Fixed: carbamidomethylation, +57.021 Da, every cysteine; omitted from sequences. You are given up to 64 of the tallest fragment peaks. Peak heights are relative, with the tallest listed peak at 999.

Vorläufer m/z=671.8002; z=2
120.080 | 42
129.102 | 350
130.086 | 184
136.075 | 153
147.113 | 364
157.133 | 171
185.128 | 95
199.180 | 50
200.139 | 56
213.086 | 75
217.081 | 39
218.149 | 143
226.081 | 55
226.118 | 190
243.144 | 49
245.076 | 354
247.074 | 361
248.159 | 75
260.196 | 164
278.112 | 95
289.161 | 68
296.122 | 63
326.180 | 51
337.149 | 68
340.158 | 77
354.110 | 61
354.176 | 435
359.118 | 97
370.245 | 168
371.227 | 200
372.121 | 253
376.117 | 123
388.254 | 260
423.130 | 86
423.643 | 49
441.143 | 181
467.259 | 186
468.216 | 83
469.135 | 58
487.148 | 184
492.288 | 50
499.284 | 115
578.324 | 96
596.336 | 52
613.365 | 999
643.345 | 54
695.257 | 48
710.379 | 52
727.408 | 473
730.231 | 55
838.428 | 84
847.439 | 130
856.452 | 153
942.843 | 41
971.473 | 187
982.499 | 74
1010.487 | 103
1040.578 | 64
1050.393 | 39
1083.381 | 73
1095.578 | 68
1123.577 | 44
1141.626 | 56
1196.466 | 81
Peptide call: (-17.03)-QEMDENPQQLK (confidence 0.99)
Formula: C55H87N15O22S; Backbone bonds with an ion: 7 of 10; From protein: B-cell antigen receptor complex-associated protein beta chain (CD79B, P40259); Taxon: Homo sapiens; Observed mass: 1341.586 Da
Annotation: 147.113: y1, 260.196: y2, 388.254: y3, 613.365: y5, 727.408: y6, 856.452: y7, 971.473: y8, 372.121: b3, 487.148: b4, 730.231: b6, 129.102: y1-H2O, 130.086: y1-NH3, 370.245: y3-H2O, 371.227: y3-NH3, 499.284: y4-NH3, 596.336: y5-NH3, 710.379: y6-NH3, 354.110: b3-H2O, 469.135: b4-H2O, 213.086: a2, 217.081: int. DE-CO, 226.118: int. PQ, 245.076: int. DE, 247.074: int. MD, 340.158: int. NPQ, 354.176: int. PQQ, 359.118: int. DEN, 376.117: int. EMD, 467.259: int. PQQL, 468.216: int. NPQQ

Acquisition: Organism: Homo sapiens. Proteins were subjected to digestion with trypsin. Frag. method: HCD.